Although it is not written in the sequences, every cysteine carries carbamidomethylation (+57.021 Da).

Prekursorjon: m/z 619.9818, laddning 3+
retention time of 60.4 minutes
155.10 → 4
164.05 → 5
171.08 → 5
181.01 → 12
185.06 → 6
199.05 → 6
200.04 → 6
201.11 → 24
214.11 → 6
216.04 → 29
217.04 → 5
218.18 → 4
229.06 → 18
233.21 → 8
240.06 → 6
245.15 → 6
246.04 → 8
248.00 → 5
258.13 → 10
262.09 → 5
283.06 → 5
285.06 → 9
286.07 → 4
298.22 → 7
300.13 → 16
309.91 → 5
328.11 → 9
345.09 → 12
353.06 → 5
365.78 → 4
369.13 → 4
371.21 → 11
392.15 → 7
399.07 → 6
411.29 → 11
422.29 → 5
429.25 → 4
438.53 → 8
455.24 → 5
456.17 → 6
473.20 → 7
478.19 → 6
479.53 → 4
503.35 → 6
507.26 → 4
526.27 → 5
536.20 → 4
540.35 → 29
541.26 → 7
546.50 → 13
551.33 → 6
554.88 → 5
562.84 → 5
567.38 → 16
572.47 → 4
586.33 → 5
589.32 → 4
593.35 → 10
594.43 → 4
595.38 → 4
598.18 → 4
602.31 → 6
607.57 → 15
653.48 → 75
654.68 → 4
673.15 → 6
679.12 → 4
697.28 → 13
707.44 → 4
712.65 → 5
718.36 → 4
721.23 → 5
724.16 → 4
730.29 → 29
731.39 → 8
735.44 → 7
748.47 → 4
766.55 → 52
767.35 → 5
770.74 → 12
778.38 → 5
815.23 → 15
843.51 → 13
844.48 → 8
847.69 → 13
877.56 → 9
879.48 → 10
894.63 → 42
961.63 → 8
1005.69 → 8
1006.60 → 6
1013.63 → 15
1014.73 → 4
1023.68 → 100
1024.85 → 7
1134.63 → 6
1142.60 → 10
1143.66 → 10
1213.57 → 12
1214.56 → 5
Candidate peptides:
1. YGPFVADFADK[Label:13C(6)15N(2)]LNEQK[Label:13C(6)15N(2)]	tentative
Assigned peaks: 155.10 y1, 233.21 b4++, 300.13 b3-H2O, 526.27 y4, 554.88 y9++, 697.28 y12++, 770.74 y13++, 843.51 b15-H2O++, 879.48 b8-H2O, 961.63 y8

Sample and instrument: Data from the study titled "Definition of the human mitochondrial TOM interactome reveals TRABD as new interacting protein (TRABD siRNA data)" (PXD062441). Derived from Homo sapiens. Digestion enzyme: trypsin. Fragmentation: HCD; instrument: Orbitrap Ascend. Fragments were measured at unit resolution, so match them within 0.5 m/z.